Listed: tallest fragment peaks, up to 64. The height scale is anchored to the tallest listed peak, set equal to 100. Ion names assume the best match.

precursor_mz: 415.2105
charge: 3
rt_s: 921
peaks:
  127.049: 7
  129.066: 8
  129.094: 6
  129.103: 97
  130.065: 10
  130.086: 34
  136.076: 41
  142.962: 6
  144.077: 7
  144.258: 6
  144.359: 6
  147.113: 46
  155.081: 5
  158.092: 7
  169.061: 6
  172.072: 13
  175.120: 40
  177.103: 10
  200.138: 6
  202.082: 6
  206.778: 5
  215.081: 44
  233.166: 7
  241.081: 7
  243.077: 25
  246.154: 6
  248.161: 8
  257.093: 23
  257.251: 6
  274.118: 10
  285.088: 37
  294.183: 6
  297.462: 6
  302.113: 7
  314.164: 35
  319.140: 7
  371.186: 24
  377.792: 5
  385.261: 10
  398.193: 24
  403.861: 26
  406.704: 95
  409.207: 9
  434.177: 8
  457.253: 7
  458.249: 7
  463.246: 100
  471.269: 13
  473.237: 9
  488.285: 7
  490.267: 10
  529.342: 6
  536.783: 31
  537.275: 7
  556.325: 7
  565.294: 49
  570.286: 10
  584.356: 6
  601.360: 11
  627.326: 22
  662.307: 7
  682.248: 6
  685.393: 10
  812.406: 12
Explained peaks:
- 147.11: y1
- 248.16: y2
- 490.27: y4
- 627.33: y5
- 314.16: y5²⁺
- 371.19: y6²⁺
- 812.41: y7
- 406.70: y7²⁺
- 463.25: y8²⁺
- 536.78: y9²⁺
- 565.29: y10²⁺
- 172.07: b2
- 319.14: b3
- 129.10: y1-H2O
- 130.09: y1-NH3
- 473.24: y4-NH3
- 398.19: y7-NH3²⁺
- 302.11: b3-NH3
- 144.08: a2
- 409.21: precursor-H2O³⁺
Proposed peptide: NGFLANHQNTK (very strong)
Mods: none | Theoretical neutral mass: 1242.6105 Da | Error: -0.7 ppm | Explained intensity: 56% | Backbone bonds with an ion: 9 of 10 | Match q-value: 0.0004 | Taxon: Dictyostelium discoideum | Neutral mass: 1242.610 Da

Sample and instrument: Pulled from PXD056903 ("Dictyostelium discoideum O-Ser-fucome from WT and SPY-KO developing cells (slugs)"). The specimen is from Dictyostelium discoideum. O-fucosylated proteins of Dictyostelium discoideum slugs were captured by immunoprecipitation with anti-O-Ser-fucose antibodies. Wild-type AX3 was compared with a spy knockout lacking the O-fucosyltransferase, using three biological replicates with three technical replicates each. Sample conditions: strain: AX3; genotype: wild type; treatment: immunoprecipitation with anti-O-Ser-fucose antibody; extract: anti-FOS immunoprecipitate. Protease: trypsin. How were the spectra acquired? On Q Exactive Plus, using HCD.